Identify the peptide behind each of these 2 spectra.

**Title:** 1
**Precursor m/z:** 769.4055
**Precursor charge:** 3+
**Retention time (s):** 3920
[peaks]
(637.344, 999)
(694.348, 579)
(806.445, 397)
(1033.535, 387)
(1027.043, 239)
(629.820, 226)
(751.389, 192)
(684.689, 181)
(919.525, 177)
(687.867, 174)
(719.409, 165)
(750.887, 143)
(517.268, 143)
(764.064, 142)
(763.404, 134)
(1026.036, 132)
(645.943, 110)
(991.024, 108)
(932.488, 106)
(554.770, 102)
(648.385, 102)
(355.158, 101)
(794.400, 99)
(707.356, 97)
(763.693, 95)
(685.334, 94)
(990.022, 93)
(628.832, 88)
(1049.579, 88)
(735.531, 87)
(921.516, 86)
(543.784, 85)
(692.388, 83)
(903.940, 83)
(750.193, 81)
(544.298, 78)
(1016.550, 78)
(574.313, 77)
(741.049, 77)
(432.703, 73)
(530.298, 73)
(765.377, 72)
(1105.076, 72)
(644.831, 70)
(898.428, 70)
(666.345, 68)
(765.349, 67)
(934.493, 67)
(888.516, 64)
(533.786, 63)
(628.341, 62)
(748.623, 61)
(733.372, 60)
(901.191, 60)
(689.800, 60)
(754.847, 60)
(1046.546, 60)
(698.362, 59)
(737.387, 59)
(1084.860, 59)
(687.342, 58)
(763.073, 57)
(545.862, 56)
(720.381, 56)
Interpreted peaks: y5 648.385, y6 +A 719.409, y7 +S 806.445, y8 +I 919.525, y11++ +PQE 637.344, y12++ +T 687.867, y17++ 990.022, y18++ +I 1046.546, b8 932.488, b9 +T 1033.535, b9++ 517.268, b11++ +PQ 629.820, b12++ +E 694.348, b13++ +I 750.887, b14++ +S 794.400, y11-H2O++ 628.341, y11-NH3++ 628.832, b12-H2O++ 685.334, precursor-H2O+++ 763.404, PQE internal 355.158, b13++ iso1 751.389
Peptide matches:
  VDIDGRLYTPQEISAM(+15.99)ILQK - 0.90

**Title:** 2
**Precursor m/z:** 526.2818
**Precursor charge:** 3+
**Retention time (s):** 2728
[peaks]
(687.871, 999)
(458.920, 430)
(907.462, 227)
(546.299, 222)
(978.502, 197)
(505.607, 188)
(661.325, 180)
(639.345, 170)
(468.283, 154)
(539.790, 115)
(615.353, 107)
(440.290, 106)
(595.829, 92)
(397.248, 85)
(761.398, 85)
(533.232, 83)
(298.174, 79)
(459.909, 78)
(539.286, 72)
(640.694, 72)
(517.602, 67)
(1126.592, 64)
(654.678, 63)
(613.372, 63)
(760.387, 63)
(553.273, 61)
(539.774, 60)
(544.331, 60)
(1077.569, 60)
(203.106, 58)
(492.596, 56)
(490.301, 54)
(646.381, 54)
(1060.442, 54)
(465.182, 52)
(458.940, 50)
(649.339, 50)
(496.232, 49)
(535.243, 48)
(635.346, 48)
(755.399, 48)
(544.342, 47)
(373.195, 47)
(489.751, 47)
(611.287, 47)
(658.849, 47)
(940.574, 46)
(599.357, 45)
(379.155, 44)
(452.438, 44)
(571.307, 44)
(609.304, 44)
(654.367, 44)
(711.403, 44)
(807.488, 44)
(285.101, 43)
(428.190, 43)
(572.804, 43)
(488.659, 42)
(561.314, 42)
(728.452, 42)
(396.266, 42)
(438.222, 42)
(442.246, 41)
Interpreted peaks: y5 546.299, y6 +D 661.325, y7 +V 760.387, y8 +F 907.462, y9 +A 978.502, y9++ 489.751, y10 +V 1077.569, y10++ 539.286, y11++ +I 595.829, y12++ +S 639.345, y13++ +P 687.871, y13+++ 458.920, y14+++ +T 492.596, PSI internal 298.174, PSIVA internal 468.283, PSIVAF internal 615.353
Peptide matches:
  TTPSIVAFVDGGERK - 0.99

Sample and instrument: The proteins had been digested by trypsin. Data were collected on timsTOF Pro.